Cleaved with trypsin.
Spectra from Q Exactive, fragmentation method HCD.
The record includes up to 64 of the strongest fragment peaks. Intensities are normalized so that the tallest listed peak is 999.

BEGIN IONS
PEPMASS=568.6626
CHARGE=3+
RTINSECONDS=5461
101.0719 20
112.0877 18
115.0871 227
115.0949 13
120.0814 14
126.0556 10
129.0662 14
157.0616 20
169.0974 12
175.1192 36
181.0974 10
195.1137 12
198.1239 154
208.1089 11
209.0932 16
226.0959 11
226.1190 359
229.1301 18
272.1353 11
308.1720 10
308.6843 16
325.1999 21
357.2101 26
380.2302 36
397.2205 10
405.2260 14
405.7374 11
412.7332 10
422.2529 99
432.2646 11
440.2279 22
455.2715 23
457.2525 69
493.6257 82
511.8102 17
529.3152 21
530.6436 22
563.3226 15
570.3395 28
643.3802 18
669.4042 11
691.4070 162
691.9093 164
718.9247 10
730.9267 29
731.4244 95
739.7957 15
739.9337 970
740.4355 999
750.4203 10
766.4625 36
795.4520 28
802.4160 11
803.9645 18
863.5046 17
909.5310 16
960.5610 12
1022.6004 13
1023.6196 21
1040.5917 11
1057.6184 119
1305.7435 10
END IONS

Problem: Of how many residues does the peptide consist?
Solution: 16 residues long.

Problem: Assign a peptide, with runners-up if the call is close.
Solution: PQPPARPPPPVLPANR (confident, 99%)

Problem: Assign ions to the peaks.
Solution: 101.0719 (Imm-Q) | 112.0877 (Imm-R-NH3) | 169.0974 (internal-PA) | 175.1192 (y1) | 195.1137 (internal-PP) | 198.1239 (a2) | 208.1089 (b2-H2O) | 209.0932 (b2-NH3) | 226.1190 (b2) | 229.1301 (y4^2) | 272.1353 (y2-NH3) | 325.1999 (internal-PAR) | 422.2529 (internal-PPAR) | 440.2279 (y4-NH3) | 457.2525 (y4) | 493.6257 (y14^3) | 529.3152 (y10^2) | 570.3395 (y5) | 669.4042 (y6) | 691.4070 (y13^2) | 691.9093 (y13^2 iso1) | 731.4244 (y14-NH3^2) | 739.9337 (y14^2) | 740.4355 (y14^2 iso1) | 766.4625 (y7) | 795.4520 (y15-NH3^2) | 803.9645 (y15^2) | 863.5046 (y8) | 960.5610 (y9) | 1040.5917 (y10-NH3) | 1057.6184 (y10)